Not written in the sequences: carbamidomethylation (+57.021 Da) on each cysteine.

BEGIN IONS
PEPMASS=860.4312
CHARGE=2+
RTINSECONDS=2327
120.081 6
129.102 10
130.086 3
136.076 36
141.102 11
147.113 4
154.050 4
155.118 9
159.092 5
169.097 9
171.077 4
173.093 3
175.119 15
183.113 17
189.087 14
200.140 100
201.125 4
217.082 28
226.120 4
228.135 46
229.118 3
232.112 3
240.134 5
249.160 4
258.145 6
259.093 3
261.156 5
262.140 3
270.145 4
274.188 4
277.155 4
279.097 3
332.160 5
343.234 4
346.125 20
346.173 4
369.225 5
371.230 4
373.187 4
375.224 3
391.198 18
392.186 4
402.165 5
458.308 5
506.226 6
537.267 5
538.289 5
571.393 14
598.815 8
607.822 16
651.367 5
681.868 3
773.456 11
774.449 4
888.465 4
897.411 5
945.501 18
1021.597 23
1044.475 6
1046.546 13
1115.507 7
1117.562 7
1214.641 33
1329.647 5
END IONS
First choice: NLYDPATGDSDIALVR
Probability correct: 0.99
Mods: none; Chemical formula: C74H118N20O27; Monoisotopic mass: 1718.8475 Da; Precursor mass error: +0.2 ppm; Share of listed intensity explained: 60%; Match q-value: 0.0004; Organism: Salmo salar; Residues the ladder does not order: N1-L2, P5-A6, G8-D9, S10-D11, A13-L14
Explained peaks: 136.076 immonium Y, 141.102 PA-CO internal, 169.097 PA internal, 173.093 AT internal, 175.119 y1, 200.140 a2, 201.125 DI-CO internal, 228.135 b2, 229.118 DI internal, 249.160 LY-CO internal, 270.145 PAT internal, 274.188 y2, 277.155 LY internal, 279.097 YD internal, 373.187 b3-H2O, 391.198 b3, 458.308 y4, 506.226 b4, 571.393 y5, 598.815 y12-H2O^2+, 607.822 y12^2+, 773.456 y7, 945.501 y9, 1046.546 y10, 1214.641 y12

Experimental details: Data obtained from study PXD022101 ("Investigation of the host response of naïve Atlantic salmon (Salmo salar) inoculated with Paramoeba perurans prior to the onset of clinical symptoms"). Source species: Salmo salar. Sample conditions: material: blood serum. Digestion was done with trypsin. Mass spectrometer: Q Exactive. Fragmentation method: HCD.